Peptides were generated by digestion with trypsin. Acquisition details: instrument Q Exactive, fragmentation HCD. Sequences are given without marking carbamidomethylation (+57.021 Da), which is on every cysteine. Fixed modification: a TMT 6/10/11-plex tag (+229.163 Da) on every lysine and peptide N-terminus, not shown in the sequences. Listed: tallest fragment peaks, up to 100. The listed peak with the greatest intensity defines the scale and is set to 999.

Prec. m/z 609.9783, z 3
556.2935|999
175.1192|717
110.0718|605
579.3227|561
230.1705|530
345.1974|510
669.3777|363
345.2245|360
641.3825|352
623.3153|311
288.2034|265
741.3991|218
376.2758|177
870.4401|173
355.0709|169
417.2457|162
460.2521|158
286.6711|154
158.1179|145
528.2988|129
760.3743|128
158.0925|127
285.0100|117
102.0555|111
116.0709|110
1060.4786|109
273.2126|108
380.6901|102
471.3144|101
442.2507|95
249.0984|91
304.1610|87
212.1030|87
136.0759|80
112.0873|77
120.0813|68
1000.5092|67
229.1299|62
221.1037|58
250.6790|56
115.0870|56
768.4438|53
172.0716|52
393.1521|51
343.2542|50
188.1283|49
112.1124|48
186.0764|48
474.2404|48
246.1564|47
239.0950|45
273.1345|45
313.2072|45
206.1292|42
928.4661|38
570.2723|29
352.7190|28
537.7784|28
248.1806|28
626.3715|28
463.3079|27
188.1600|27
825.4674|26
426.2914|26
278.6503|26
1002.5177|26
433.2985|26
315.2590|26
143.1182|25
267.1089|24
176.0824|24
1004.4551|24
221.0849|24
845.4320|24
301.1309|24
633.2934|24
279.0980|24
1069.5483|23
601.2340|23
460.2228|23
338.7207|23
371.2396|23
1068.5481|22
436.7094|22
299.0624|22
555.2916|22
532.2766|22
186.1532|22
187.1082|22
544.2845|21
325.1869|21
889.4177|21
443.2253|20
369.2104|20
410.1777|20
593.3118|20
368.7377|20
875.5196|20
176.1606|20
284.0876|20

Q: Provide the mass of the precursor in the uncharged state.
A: The expression (m/z − 1.00728) × 3 evaluates to 1826.913 Da.

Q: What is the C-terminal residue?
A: Arginine (R)

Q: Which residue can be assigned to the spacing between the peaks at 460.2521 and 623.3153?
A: The match is tyrosine (Y): gap 163.0632, residue mass 163.0633.

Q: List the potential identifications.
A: DPNIVGNEHYDVAR 99%

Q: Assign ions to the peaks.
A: 556.2935 b3; 175.1192 y1; 110.0718 imm. H; 230.1705 cleaved tag; 345.1974 b1; 669.3777 b4; 345.2245 y3; 641.3825 a4; 623.3153 y5; 460.2521 y4; 528.2988 a3; 760.3743 y6; 158.0925 y1-NH3; 102.0555 imm. E; 1060.4786 y9; 380.6901 y6 2+; 442.2507 b2; 249.0984 int EH-H2O; 212.1030 int PN; 136.0759 imm. Y; 112.0873 imm. R-NH3; 229.1299 y2-NH3; 768.4438 b5; 172.0716 int GN; 246.1564 y2; 273.1345 int HY-CO; 825.4674 b6; 267.1089 int EH; 301.1309 int HY; 279.0980 int YD; 1069.5483 b8 13C; 1068.5481 b8; 325.1869 int PNI; 889.4177 y7; 443.2253 y4-NH3

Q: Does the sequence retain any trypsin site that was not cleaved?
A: Count: 0.